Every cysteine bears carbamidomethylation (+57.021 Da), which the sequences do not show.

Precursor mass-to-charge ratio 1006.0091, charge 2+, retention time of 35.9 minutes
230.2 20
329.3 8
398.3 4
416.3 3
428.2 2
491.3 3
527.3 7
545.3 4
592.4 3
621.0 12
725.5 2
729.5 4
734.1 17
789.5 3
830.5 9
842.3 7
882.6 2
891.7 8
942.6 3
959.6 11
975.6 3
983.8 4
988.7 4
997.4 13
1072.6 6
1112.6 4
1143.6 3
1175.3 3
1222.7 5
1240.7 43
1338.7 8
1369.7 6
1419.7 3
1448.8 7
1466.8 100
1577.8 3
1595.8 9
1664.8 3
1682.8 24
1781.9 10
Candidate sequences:
  TQVSEPEPAIETHTSTRK - 99%
Calculated mass: 2010.0018 Da; Bond coverage: 13 of 17; Species: Pogona vitticeps; Neutral mass: 2010.004 Da; Residues the ladder does not order: T1-Q2, S15-K18
Peak labels:
1466.8	y13
1240.7	y11
1682.8	y15
230.2	b2
734.1	y13^2+
997.4	precursor-H2O^2+
621.0	y11^2+
959.6	y8
1781.9	y16
1595.8	y14
830.5	y7
329.3	b3
891.7	y16^2+
1448.8	y13-H2O
527.3	b5-H2O
1072.6	y9
1369.7	y12
1222.7	y11-H2O
729.5	y6
545.3	b5
398.3	b4-H2O
416.3	b4
942.6	y8-NH3
789.5	y14-H2O^2+
1664.8	y15-H2O
592.4	y5
1143.6	y10
491.3	y4
1577.8	y14-H2O
1419.7	b13
882.6	y16-H2O^2+

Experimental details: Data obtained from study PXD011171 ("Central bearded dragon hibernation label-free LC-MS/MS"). In terms of species, the sample is from Pogona vitticeps. Enzyme: trypsin. Instrument: Orbitrap Fusion Lumos. Fragments were measured at unit resolution, so match them within 0.5 m/z.